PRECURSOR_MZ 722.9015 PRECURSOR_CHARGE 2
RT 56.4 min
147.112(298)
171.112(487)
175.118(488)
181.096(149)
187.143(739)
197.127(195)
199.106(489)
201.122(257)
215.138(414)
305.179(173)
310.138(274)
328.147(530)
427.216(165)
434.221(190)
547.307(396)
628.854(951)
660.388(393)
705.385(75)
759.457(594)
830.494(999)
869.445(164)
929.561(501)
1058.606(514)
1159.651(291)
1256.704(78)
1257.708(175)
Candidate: TSPTEVAVIIETGK (confidence 99%)
PTMs: none
Formula: C63H109N15O23
Bonds covered: 11 of 13
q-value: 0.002
Assigned peaks:
ion	m/z
y1	147.112
int VA	171.112
int PT-H2O	181.096
int PT	199.106
y3	305.179
int PTE-H2O	310.138
int PTE	328.147
int PTEV	427.216
y4	434.221
y5	547.307
y12²⁺	628.854
y6	660.388
y7	759.457
y8	830.494
y9	929.561
y10	1058.606
y11	1159.651
y12	1256.704

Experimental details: Enzymatic digestion was performed using trypsin. Instrument of acquisition: Q Exactive.